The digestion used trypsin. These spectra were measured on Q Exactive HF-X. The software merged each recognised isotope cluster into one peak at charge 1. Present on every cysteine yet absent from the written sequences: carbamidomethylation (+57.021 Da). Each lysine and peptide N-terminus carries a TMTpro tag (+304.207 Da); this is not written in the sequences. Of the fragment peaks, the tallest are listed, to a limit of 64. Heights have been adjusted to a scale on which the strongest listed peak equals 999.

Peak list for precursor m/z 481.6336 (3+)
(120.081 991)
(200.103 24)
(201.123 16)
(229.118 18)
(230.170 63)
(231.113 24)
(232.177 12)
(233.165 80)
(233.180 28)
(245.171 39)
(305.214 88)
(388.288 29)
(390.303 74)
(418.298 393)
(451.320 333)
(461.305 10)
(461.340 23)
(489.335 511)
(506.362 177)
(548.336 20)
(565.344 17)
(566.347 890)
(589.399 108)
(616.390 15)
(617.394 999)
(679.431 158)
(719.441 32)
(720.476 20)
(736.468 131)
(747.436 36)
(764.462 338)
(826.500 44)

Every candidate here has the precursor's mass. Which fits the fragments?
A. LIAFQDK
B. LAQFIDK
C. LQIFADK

B
b and y ions with a match: 3 for A, 8 for B and 3 for C.

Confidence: almost certain, 99%
Peak annotations: 120.081 F immonium, 200.103 int. AQ, 201.123 int. ID-CO, 229.118 int. ID, 305.214 cleaved tag, 390.303 a1, 418.298 b1, 451.320 y1, 461.340 a2, 489.335 b2, 548.336 y2-H2O, 566.347 y2, 589.399 a3, 617.394 b3, 679.431 y3, 736.468 a4, 747.436 b4-NH3, 764.462 b4, 826.500 y4